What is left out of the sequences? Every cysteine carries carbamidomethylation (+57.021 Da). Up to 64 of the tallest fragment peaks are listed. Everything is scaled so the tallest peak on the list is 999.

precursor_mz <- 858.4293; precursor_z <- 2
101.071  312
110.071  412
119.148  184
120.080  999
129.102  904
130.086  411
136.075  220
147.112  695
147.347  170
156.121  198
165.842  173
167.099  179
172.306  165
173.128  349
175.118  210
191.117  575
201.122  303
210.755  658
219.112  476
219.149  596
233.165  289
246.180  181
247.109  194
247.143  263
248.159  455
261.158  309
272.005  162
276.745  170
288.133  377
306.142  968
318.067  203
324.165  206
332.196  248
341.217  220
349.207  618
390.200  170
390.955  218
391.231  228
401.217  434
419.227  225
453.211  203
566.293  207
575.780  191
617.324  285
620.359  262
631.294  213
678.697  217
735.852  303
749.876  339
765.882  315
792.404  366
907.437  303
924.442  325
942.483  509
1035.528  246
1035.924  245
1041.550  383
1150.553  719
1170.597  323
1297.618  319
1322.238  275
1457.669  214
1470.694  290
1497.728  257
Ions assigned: 120.080 immonium F, 129.102 y1-H2O, 130.086 y1-NH3, 147.112 y1, 173.128 internal SL-CO, 191.117 a2, 201.122 internal SL, 219.112 b2, 233.165 internal LF-CO, 248.159 y2, 261.158 internal LF, 288.133 b3-H2O, 306.142 b3, 349.207 y3, 391.231 a4, 401.217 b4-H2O, 419.227 b4, 566.293 b5, 575.780 y11 2+, 620.359 y6, 792.404 y8, 907.437 y9, 924.442 b8, 1035.528 y10, 1150.553 y11, 1297.618 y12, 1497.728 y14
Potential peptides:
1. AFSLFDKDGDGTITTK: secure, 99%
Error: +1.6 ppm
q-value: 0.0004

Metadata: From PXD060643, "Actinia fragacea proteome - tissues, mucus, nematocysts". The origin of the sample is Actinia fragacea. The sample: extract: SDT buffer protein extract, trypsin digest. Cleaved with trypsin. The measurements were made on Q Exactive HF.